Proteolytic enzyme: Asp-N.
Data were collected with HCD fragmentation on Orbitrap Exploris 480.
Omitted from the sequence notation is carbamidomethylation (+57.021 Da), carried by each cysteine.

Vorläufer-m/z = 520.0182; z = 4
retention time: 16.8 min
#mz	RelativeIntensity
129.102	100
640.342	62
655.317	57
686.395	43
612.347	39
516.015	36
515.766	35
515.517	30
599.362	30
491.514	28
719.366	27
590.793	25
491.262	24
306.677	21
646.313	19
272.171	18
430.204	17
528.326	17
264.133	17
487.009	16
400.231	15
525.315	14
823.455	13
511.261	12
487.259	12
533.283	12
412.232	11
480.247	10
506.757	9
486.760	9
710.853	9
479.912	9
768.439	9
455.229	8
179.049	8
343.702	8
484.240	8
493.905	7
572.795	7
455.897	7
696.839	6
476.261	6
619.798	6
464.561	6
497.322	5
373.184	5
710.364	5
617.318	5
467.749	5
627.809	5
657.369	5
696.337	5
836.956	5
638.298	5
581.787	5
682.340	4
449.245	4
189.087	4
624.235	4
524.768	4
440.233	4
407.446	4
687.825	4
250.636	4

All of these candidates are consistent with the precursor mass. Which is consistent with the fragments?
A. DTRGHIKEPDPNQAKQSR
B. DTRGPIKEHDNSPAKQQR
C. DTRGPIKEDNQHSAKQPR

Choose C, DTRGPIKEDNQHSAKQPR.

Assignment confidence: near certain
Fragment assignments: a2 (189.087) | b5(2+) (264.133) | y2 (272.171) | y6(2+) (343.702) | b3 (373.184) | y3 (400.231) | y7(2+) (412.232) | b4 (430.204) | b8(2+) (449.245) | b12(3+) (464.561) | y8-NH3(2+) (467.749) | y8(2+) (476.261) | y12(3+) (479.912) | y12(3+) M+1 (480.247) | y17(4+) (491.262) | y17(4+) M+1 (491.514) | b9(2+) (506.757) | parent-H2O(4+) (515.517) | parent-NH3(4+) (515.766) | parent-NH3(4+) M+1 (516.015) | y9-NH3(2+) (524.768) | y4 (528.326) | y9(2+) (533.283) | y10-H2O(2+) (581.787) | y10(2+) (590.793) | y5 (599.362) | a6 (612.347) | b11(2+) (627.809) | b6 (640.342) | y11-H2O(2+) (646.313) | y11(2+) (655.317) | y6 (686.395) | b12-NH3(2+) (687.825) | b12(2+) (696.337) | b12(2+) M+1 (696.839) | y12-H2O(2+) (710.364) | y12-NH3(2+) (710.853) | y12(2+) (719.366) | b7 (768.439) | y7 (823.455)